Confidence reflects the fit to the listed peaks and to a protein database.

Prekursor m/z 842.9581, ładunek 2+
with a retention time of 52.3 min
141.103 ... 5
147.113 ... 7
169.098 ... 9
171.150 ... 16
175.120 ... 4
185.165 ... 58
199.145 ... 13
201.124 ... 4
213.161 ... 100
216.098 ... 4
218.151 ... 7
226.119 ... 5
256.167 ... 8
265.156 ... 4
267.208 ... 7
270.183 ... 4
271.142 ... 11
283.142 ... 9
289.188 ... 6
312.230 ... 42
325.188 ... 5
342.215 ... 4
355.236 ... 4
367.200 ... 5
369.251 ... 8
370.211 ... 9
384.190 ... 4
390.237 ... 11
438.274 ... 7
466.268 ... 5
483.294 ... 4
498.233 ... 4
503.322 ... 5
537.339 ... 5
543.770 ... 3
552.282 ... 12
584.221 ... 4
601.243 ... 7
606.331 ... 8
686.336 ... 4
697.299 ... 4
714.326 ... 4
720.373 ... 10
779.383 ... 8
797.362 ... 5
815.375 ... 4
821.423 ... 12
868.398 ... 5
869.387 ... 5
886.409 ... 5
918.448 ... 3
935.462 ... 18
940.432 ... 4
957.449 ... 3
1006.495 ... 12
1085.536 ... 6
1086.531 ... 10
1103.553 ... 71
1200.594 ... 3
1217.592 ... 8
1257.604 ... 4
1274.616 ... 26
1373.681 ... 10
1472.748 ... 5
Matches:
1. VIVVGNPANTNCLTAAK, probability 99%
Chemical formula: C72H125N21O23S
Calculated mass: 1683.8978 Da
Source protein: Malate dehydrogenase (MDH1, A0A6J2FBK6)
Location: 126-142
Measured neutral mass: 1683.902 Da
Stretches of unproven order: V1-I2
Peak identities:
141.103  PA-CO internal
147.113  y1
169.098  PA internal
171.150  VV-CO internal
185.165  a2
199.145  VV internal
201.124  y2-NH3
213.161  b2
216.098  NT internal
218.151  y2
256.167  VVG internal
271.142  VGN internal
283.142  NPA internal
289.188  y3
312.230  b3
369.251  IVVG internal
370.211  VVGN internal
384.190  PANT internal
390.237  y4
498.233  PANTN internal
503.322  y5
543.770  y11-NH3++
552.282  y11++
601.243  PANTNC internal
606.331  y6
720.373  y7
821.423  y8
918.448  y9-NH3
935.462  y9
1006.495  y10
1085.536  y11-H2O
1086.531  y11-NH3
1103.553  y11
1217.592  y12
1257.604  y13-NH3
1274.616  y13
1373.681  y14
1472.748  y15

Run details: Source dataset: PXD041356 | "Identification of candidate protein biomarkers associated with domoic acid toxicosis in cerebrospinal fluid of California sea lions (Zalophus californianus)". Sample organism: Zalophus californianus. Sample details: material: cerebrospinal fluid; setting: stranded animals in rehabilitation, collected post-mortem. Digest: trypsin. These spectra were measured on Orbitrap Fusion Lumos.